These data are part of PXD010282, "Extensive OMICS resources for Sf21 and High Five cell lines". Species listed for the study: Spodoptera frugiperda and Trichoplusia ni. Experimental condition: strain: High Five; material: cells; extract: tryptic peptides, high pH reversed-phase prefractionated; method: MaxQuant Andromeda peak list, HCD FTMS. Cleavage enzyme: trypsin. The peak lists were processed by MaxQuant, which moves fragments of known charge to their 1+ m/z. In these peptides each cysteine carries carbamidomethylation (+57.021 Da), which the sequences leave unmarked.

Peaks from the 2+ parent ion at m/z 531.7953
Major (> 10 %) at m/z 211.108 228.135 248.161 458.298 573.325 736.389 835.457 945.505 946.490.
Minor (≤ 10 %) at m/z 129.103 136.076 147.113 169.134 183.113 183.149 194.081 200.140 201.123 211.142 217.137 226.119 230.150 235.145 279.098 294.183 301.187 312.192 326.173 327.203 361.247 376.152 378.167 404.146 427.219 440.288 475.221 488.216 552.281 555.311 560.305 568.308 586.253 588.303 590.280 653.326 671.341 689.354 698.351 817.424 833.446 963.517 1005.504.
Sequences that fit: {"VQVYDPITK": "99%"}
Monoisotopic mass: 1061.5757 Da | Precursor error: +0.3 ppm | Intensity explained: 88% | Measured neutral mass: 1061.576 Da | Residues the ladder does not order: none
Peak labels:
y1: 147.11
y2: 248.16
y3: 361.25
y4: 458.30
y5: 573.33
y6: 736.39
y7: 835.46
y8: 963.52
b2: 228.14
b3: 327.20
y1-H2O: 129.10
y2-H2O: 230.15
y4-H2O: 440.29
y5-H2O: 555.31
y8-H2O: 945.51
y8-NH3: 946.49
b2-NH3: 211.11
a2: 200.14
int PI-CO: 183.15
int PI: 211.14
int YD: 279.10
int PIT-H2O: 294.18
int PIT: 312.19
int DPI: 326.17
int YDP: 376.15
int VYD: 378.17
int DPIT: 427.22
int VYDP: 475.22
Y immonium: 136.08